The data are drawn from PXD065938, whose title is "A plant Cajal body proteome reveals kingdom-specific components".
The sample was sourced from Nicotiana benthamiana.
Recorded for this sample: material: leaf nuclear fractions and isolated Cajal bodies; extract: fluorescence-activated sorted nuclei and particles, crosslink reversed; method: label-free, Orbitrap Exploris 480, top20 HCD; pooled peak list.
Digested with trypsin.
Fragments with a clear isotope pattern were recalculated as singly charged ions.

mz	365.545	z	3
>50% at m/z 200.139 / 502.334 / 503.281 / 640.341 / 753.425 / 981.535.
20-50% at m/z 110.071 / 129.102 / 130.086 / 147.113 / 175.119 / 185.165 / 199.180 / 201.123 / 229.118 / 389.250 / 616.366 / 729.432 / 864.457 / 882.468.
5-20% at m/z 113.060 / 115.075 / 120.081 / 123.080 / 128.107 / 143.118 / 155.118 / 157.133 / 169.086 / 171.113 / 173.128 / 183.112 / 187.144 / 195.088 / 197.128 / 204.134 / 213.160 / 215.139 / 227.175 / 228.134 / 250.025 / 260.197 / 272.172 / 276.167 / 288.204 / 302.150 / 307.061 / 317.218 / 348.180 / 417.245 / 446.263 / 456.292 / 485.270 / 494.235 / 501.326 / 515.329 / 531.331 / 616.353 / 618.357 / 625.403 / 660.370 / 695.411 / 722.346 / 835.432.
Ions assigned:
- Imm-H, 110.071
- y1-H2O, 129.102
- y1-NH3, 130.086
- internal GL-CO, 143.118
- y1, 147.113
- internal GL, 171.113
- a2, 185.165
- internal HG, 195.088
- internal VE-CO, 201.123
- b2, 213.160
- internal VE, 229.118
- y2, 260.197
- y3, 317.218
- y4, 446.263
- y5-H2O, 485.270
- y5, 503.281
- y6, 640.341
- y7, 753.425
- b8, 835.432
- y8-H2O, 864.457
- y8, 882.468
- y9, 981.535
Call: IVEIHGEGLK
How sure: confident
Other candidates: none close
Modifications: none
Calculated monoisotopic mass: 1093.6132 Da
Precursor neutral mass: 1093.613 Da
Order taken from the database: none